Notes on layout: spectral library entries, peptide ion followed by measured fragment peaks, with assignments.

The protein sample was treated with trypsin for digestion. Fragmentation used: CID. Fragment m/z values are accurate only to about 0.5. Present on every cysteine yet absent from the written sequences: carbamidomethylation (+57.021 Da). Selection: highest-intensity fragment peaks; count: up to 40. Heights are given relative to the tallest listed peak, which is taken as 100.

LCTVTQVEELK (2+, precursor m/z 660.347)
274.1, 11 "b_2"
474.0, 8 "b_4"
494.3, 13
514.8, 28
522.3, 25
567.7, 12
568.6, 8
603.6, 9
606.2, 12
606.8, 7
608.0, 8
611.2, 7
617.3, 11 "y_5"
618.8, 12
619.9, 19
620.8, 7
624.9, 21
625.8, 19
629.6, 11
634.0, 100
637.4, 8
638.3, 10
640.1, 22
642.2, 35
643.1, 37
644.1, 10
648.7, 11
649.9, 9
651.2, 63 "precursor-H2O++"
651.9, 29
745.4, 7 "y_6"
833.8, 8
846.4, 39 "y_7"
847.5, 11 "y_7 M+1"
876.7, 8
945.4, 9 "y_8"
987.4, 7
1043.4, 11 "b_9-NH3"
1046.6, 51 "y_9"
1047.6, 15 "y_9 M+1"
Confidence: fairly confident, 95%

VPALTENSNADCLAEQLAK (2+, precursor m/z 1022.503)
588.3, 22 "y_5"
659.4, 39 "y_6"
725.3, 21 "b_7"
838.7, 24
888.5, 26
913.7, 29
914.4, 25 "y_8-H2O"
916.0, 29
932.5, 65 "y_8"
933.6, 32 "y_8 M+1"
937.4, 46
955.0, 22
964.4, 38
965.3, 38
969.6, 29
973.1, 100 "y_18++"
978.3, 24
980.3, 31
981.1, 41
982.2, 40
984.0, 28
986.9, 23
987.5, 21
991.1, 28
994.3, 25
998.7, 22
1001.5, 34
1003.4, 30
1004.6, 81
1005.4, 86
1013.7, 36 "precursor-H2O++"
1047.4, 45 "y_9"
1112.6, 31 "b_11"
1118.4, 39 "y_10"
1192.6, 22
1232.6, 37 "y_11"
1319.5, 63 "y_12"
1433.6, 42 "y_13"
1562.7, 50 "y_14"
1663.7, 42 "y_15"
Confidence: confident, 99%

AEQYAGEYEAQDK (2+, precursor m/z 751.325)
244.1, 11 "y_2-H2O"
329.1, 15 "b_3"
461.2, 18 "y_4"
463.1, 30
492.2, 15 "b_4"
538.8, 34
563.2, 25 "b_5"
602.8, 10
605.2, 15
620.3, 18 "b_6"
642.3, 11 "y_11-H2O++"
651.5, 27 "y_11++"
652.9, 18
697.9, 12
699.4, 12
701.4, 20
702.4, 14
706.8, 12 "y_12-H2O++"
710.1, 20
714.6, 21
715.6, 18
724.6, 10
726.0, 11
730.9, 27
732.2, 31
733.3, 95
734.3, 37
742.3, 38 "precursor-H2O++"
882.4, 18 "y_7"
939.4, 100 "y_8"
940.4, 16 "y_8 M+1"
1010.4, 56 "y_9"
1038.5, 27
1039.5, 11
1041.5, 16 "b_9"
1090.5, 13
1112.4, 15 "b_10"
1173.5, 17 "y_10"
1174.6, 13 "y_10 M+1"
1240.3, 14
Confidence: confident, 99%